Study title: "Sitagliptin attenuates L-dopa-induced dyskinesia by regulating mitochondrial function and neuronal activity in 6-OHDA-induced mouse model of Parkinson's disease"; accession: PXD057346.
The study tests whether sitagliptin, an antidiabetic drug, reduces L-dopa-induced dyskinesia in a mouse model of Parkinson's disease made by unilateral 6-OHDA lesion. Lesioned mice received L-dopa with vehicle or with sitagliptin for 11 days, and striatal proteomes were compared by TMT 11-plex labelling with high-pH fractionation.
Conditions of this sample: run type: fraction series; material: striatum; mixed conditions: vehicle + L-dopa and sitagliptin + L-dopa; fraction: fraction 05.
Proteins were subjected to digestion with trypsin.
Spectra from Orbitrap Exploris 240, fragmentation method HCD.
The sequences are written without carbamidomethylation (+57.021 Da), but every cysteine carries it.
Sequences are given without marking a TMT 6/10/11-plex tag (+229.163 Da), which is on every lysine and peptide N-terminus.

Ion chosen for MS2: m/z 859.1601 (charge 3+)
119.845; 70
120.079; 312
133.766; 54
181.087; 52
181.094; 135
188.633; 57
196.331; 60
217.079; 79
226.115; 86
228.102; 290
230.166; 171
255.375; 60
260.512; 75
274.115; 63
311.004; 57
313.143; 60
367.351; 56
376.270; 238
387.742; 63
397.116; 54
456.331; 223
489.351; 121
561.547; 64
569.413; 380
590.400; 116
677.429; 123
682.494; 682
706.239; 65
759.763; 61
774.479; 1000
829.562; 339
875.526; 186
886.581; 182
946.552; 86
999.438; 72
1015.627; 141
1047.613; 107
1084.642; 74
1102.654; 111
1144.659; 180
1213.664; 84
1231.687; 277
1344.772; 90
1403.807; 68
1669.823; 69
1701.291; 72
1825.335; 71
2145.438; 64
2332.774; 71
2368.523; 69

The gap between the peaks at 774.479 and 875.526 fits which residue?
Observed 101.047, residue mass 101.048, matched to threonine (T).

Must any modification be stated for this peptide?
No modifications to list.

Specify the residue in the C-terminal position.
K, lysine.

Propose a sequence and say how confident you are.
ILLLFGESELSPTATPSTLK
Estimated confidence: confident
Alternative assignments: n/a

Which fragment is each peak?
376.270 y1; 489.351 y2; 590.400 y3; 677.429 y4; 774.479 y5; 387.742 y5++; 875.526 y6; 1047.613 y8; 1144.659 y9; 1231.687 y10; 456.331 b2; 569.413 b3; 682.494 b4; 829.562 b5; 886.581 b6; 1015.627 b7; 1102.654 b8; 1344.772 b10; 1084.642 b8-H2O; 217.079 internal ES; 120.079 imm. F; 230.166 cleaved tag

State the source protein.
NFATC2-interacting protein (Nfatc2ip, O09130), residues 297 to 316.

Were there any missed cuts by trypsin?
No site was missed.

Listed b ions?
b2, b3, b4, b5, b6, b7, b8 and b10.

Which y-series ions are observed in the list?
y1, y2, y3, y4, y5, y6, y8, y9 and y10.